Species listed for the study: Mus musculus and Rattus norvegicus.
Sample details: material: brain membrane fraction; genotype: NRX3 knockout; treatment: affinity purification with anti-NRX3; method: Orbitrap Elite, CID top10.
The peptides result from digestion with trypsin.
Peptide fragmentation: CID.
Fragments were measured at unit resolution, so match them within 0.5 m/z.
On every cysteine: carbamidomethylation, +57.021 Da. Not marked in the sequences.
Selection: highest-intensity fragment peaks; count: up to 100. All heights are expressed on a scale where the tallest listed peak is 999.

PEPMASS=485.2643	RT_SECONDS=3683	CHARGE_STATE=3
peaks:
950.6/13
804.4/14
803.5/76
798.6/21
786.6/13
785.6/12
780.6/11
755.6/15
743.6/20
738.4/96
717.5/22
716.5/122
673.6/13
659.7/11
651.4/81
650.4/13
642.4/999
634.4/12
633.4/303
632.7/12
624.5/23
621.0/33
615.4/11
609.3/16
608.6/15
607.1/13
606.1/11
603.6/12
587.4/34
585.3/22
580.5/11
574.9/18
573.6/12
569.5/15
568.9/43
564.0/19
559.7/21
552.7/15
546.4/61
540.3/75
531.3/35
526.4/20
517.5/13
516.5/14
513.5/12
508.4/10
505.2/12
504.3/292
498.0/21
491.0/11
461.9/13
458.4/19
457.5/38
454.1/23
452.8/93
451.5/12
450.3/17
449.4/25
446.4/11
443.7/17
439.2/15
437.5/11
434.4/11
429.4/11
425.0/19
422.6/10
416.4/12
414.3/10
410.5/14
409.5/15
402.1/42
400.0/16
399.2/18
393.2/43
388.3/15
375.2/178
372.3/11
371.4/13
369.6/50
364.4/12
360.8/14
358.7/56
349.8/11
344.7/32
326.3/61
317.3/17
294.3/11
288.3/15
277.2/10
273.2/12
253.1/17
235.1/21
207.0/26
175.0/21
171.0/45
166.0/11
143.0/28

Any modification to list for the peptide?
No, there is none to report.

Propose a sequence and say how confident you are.
#1 GLFRLESFESLR (99%)

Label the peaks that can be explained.
  175.0 y1
  375.2 y3
  504.3 y4
  651.4 y5
  326.3 y5 2+
  738.4 y6
  369.6 y6 2+
  568.9 y9 2+
  642.4 y10 2+
  171.0 b2
  587.4 b5
  716.5 b6
  358.7 b6 2+
  803.5 b7
  540.3 b9 2+
  393.2 b7-H2O 2+
  531.3 b9-H2O 2+
  633.4 y10-H2O 2+ or y5-H2O
  505.2 y4 isotope
  717.5 b6 isotope
  804.4 b7 isotope

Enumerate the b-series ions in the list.
b2, b5, b6, b7 and b9.